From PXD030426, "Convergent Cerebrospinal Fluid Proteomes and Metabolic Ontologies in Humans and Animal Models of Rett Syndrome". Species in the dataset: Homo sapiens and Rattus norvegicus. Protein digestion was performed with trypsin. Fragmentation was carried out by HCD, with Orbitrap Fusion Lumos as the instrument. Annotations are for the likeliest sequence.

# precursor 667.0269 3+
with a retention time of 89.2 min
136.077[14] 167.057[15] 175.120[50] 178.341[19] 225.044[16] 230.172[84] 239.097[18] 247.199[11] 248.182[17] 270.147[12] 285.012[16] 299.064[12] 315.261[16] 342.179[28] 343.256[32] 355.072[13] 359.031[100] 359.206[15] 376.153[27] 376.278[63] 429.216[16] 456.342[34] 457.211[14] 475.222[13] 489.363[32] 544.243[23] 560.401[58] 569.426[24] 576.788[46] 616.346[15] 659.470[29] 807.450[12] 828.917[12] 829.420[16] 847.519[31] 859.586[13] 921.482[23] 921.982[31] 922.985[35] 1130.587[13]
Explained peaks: 175.120 [y1 +R], 359.206 [y3 +PS], 616.346 [y6 +TGV], 1130.587 [y11], 828.917 [y15 2+], 343.256 [b1 +(+229.16)-L], 456.342 [b2 +L], 569.426 [b3 +I], 342.179 [y3-NH3], 315.261 [a1], 136.077 [Imm-Y], 230.172 [intact tag], 829.420 [y15 2+ iso1]
First choice: (+229.16)-LLIYDASNLETGVPSR plus a sodium ion in place of a proton (+21.982 Da), site not determined [weak, 40%]